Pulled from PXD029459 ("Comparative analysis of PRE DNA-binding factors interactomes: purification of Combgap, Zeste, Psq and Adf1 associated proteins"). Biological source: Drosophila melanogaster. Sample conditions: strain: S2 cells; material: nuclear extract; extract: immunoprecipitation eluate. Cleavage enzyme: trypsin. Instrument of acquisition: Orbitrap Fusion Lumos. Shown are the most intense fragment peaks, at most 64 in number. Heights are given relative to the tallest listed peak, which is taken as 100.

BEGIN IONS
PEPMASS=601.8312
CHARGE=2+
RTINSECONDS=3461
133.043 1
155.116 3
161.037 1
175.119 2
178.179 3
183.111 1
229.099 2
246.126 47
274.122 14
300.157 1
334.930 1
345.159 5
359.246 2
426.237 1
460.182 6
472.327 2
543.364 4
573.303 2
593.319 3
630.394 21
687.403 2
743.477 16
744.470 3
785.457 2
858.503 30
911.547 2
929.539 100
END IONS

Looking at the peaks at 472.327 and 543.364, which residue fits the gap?
The gap is 71.037, which matches alanine (A), residue mass 71.037.

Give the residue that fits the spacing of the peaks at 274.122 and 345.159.
The gap equals 71.037 and corresponds to alanine (A), which has a residue mass of 71.037.

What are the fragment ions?
  175.119 y1 +R
  359.246 y3 +AL
  472.327 y4 +L
  543.364 y5 +A
  630.394 y6 +S
  743.477 y7 +L
  858.503 y8 +D
  929.539 y9 +A
  274.122 b2 +C[+57.0215]I
  345.159 b3 +A
  460.182 b4 +D
  133.043 a1
  246.126 a2
  593.319 prec-17(2+)
  300.157 internal-IAD

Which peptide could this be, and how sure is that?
{"C[+57.0215]IADLSALALR": "99%"}